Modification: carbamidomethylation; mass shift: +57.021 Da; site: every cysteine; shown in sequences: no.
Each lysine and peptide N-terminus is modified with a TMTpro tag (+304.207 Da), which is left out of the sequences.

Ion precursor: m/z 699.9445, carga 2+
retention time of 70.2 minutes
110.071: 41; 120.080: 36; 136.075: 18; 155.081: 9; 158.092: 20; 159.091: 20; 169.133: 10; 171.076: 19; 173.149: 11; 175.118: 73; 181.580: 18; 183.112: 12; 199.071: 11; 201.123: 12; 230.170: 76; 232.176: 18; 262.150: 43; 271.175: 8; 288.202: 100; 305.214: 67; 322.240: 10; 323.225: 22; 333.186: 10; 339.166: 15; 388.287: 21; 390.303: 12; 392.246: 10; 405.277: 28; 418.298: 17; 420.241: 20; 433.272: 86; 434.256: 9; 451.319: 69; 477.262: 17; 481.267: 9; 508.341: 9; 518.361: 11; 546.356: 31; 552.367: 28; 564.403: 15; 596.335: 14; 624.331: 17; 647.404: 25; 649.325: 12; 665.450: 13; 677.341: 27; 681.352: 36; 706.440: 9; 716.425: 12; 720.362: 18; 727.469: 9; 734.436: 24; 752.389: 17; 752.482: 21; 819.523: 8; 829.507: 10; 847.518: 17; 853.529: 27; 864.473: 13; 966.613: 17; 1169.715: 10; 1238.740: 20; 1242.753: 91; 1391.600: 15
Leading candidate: QLTSLTK
Chance of being right: 0.99
Formula: C50[13C]14H113N11[15N]4O18; Backbone bonds with an ion: 6 of 6; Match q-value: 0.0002; Measured neutral mass: 1397.874 Da
Peaks accounted for:
110.071: 41 n/a; 120.080: 36 n/a; 136.075: 18 n/a; 155.081: 9 n/a; 158.092: 20 n/a; 159.091: 20 n/a; 169.133: 10 n/a; 171.076: 19 n/a; 173.149: 11 n/a; 175.118: 73 n/a; 181.580: 18 n/a; 183.112: 12 n/a; 199.071: 11 n/a; 201.123: 12 n/a; 230.170: 76 n/a; 232.176: 18 n/a; 262.150: 43 n/a; 271.175: 8 n/a; 288.202: 100 n/a; 305.214: 67 intact tag; 322.240: 10 n/a; 323.225: 22 n/a; 333.186: 10 n/a; 339.166: 15 n/a; 388.287: 21 n/a; 390.303: 12 n/a; 392.246: 10 n/a; 405.277: 28 a1; 418.298: 17 n/a; 420.241: 20 n/a; 433.272: 86 b1; 434.256: 9 n/a; 451.319: 69 y1; 477.262: 17 n/a; 481.267: 9 n/a; 508.341: 9 n/a; 518.361: 11 a2; 546.356: 31 b2; 552.367: 28 y2; 564.403: 15 n/a; 596.335: 14 n/a; 624.331: 17 n/a; 647.404: 25 b3; 649.325: 12 n/a; 665.450: 13 y3; 677.341: 27 n/a; 681.352: 36 n/a; 706.440: 9 a4; 716.425: 12 b4-H2O; 720.362: 18 n/a; 727.469: 9 n/a; 734.436: 24 b4; 752.389: 17 n/a; 752.482: 21 y4; 819.523: 8 a5; 829.507: 10 b5-H2O; 847.518: 17 b5; 853.529: 27 y5; 864.473: 13 n/a; 966.613: 17 y6; 1169.715: 10 n/a; 1238.740: 20 n/a; 1242.753: 91 n/a; 1391.600: 15 n/a

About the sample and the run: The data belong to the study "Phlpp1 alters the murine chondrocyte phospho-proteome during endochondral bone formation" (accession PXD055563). Material from Mus musculus was analysed. Recorded for this sample: material: chondrocytes; extract: total protein (unenriched); fraction: 03. The peptides result from digestion with trypsin. Tandem mass spectra were obtained on Orbitrap Fusion Lumos.